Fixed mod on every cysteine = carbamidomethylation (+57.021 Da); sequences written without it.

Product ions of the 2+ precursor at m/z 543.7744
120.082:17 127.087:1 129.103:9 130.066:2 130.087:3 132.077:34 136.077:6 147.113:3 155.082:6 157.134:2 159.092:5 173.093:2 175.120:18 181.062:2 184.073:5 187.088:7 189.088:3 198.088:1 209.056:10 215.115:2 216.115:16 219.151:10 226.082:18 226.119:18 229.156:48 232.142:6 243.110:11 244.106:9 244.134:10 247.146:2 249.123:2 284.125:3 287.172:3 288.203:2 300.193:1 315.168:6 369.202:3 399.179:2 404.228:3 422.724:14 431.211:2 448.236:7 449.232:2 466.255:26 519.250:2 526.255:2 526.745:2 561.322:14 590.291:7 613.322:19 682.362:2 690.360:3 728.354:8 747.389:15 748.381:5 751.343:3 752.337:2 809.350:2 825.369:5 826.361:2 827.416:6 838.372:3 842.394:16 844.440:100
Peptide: NQPGEICIR (very high)
Modified residues: only the fixed ones | Elemental formula: C44H75N15O15S | Calculated mass: 1085.5288 Da
Peak assignments:
175.12 y1
288.20 y2
448.24 y3
561.32 y4
690.36 y5
747.39 y6
844.44 y7
422.72 y7^2
243.11 b2
431.21 y3-17
827.42 y7-17
226.08 b2-17
215.12 a2
284.13 internal-PGE

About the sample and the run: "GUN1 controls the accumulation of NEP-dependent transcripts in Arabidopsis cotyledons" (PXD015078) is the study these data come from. The specimen is from Arabidopsis thaliana. Sample details: strain: Col-0; genotype: wild type; material: seedlings (cotyledons); treatment: none (no lincomycin); time: 6 days after sowing; extract: soluble protein fraction. The digesting enzyme was trypsin. Acquisition was done on Q Exactive.